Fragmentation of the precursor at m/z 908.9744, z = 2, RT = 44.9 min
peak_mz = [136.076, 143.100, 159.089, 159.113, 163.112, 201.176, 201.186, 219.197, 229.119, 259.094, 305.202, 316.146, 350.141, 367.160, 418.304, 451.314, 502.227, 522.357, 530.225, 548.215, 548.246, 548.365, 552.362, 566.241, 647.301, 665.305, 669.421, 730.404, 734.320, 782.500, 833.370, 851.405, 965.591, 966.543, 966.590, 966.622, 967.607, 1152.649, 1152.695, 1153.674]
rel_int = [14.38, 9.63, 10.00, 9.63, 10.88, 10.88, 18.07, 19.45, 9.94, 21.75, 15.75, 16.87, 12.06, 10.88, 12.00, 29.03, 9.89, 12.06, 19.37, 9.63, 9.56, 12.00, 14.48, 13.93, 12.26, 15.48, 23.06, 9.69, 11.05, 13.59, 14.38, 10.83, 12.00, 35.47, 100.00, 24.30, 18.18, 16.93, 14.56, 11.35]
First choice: VSVESYWPSLFAK[+304.2054] - 99%
Modified residues: an iTRAQ 8-plex tag on K13; Elemental formula: C80[13C]7H129N18[15N]O23; Mass error: -20.4 ppm; Share of listed intensity explained: 48%; Backbone bonds with an ion: 6 of 12; Species: Arachis hypogaea
Peak identities:
mz,ion
136.076,imm Y
159.089,imm W
159.113,a2
229.119,int(VE)
316.146,int(SVE)
451.314,y1
522.357,y2
647.301,b6-H2O
665.305,b6
669.421,y3
782.500,y4
833.370,b7-H2O
851.405,b7
966.590,y6
967.607,y6 M+1
1152.695,y7

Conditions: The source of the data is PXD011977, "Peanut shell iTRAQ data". Sample organism: Arachis hypogaea. The sample: run type: fraction series; material: shell; extract: high-pH reversed-phase peptide fraction; itraq channels: mixed treatment conditions. Digestion protease: trypsin. Data acquired on TripleTOF 5600.